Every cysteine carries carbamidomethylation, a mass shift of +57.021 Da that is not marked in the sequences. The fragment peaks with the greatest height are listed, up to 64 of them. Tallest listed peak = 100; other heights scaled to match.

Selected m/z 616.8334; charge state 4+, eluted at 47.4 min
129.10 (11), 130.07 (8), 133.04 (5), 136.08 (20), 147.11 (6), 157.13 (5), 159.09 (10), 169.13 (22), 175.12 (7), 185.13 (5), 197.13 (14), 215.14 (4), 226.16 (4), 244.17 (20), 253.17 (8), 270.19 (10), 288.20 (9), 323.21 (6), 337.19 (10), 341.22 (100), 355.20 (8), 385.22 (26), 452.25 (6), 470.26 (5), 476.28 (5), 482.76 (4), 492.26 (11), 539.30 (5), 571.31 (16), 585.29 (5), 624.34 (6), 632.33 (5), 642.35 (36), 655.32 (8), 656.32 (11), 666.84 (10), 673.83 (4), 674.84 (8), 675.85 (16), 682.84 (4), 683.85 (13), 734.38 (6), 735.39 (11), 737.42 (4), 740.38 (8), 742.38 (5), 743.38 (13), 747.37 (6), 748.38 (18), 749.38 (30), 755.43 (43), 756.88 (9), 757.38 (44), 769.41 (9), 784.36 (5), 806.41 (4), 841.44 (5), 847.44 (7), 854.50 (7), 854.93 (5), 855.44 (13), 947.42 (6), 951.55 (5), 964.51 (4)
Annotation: no assignments
Top hit: unidentified
Precursor neutral mass: 2463.304 Da

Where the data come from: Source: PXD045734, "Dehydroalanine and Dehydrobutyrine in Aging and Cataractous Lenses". Species sampled: Homo sapiens. Recorded for this sample: material: lens fiber cells; extract: urea-insoluble fraction; lens region: outer nucleus. Digestion of the proteins employed trypsin. Precursors were fragmented using HCD; instrument: Q Exactive.